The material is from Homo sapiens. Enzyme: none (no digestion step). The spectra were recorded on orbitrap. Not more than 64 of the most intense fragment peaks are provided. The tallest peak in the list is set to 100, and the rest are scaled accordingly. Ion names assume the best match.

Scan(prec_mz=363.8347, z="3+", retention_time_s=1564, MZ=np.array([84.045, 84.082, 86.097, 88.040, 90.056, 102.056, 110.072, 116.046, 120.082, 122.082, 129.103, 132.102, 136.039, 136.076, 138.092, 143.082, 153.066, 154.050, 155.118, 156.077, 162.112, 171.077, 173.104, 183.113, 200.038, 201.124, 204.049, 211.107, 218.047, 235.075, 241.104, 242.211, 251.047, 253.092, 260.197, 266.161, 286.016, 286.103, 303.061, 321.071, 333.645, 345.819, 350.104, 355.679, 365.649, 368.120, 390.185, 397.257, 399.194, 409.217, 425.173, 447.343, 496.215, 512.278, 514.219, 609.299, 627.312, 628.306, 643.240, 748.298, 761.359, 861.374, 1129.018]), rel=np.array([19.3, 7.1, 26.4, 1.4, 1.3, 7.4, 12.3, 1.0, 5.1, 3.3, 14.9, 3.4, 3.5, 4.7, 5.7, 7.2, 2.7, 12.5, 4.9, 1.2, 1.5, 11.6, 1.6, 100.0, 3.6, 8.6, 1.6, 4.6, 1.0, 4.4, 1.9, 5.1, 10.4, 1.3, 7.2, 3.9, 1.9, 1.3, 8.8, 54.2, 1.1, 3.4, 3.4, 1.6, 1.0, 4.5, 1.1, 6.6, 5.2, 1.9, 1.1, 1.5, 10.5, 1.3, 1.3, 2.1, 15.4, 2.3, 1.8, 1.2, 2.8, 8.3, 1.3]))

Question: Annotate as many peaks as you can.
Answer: {"imm. E-H2O": 84.045, "imm. K-NH3": 84.082, "imm. L/I": 86.097, "imm. D": 88.040, "a1": 102.056, "imm. H": 110.072, "y1": 132.102, "a2": 201.124, "b2-H2O": 211.107, "y2": 260.197, "internal SM(ox)D": 350.104, "internal DDH": 368.120, "y3": 397.257, "internal DDHK": 496.215, "y4": 512.278, "y5-H2O": 609.299, "y5": 627.312, "y7": 861.374}

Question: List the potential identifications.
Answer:
1. EVSM(ox)DDHKL 0.99

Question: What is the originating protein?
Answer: Sodium/potassium-transporting ATPase subunit alpha-1 (ATP1A1, P05023), residues 38 to 46.

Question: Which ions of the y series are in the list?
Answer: y1, y2, y3, y4, y5 and y7.